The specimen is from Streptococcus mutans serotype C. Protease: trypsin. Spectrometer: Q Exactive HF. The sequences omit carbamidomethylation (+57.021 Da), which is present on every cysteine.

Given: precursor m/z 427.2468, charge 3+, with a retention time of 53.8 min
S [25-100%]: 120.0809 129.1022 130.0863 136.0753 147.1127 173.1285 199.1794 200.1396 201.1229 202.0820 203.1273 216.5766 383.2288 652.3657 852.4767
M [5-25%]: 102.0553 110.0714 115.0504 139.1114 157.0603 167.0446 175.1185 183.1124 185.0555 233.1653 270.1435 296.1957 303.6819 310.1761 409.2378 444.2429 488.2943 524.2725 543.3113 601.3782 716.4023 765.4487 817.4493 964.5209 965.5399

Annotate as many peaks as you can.
y_1 +K (147.1127), y_2 +Y (310.1761), y_4 +DV (524.2725), y_5 +K (652.3657), y_6 +L (765.4487), y_6^2+ (383.2288), y_7 +S (852.4767), b_2 +SN (202.0820), y_1-H2O (129.1022), y_1-NH3 (130.0863), b_2-NH3 (185.0555), internal SLKD (444.2429), immonium Y (136.0753)

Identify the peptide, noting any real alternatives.
SNLISLKDVYK
Confidence: 99%
Further peaks fit a co-eluting peptide: ISLFTDIGQKR [z=3] - y_1 (175.1185), b_2 (201.1229), y_4 (488.2943), y_5 (601.3782), y_6 (716.4023), y_7 (817.4493), y_8 (964.5209)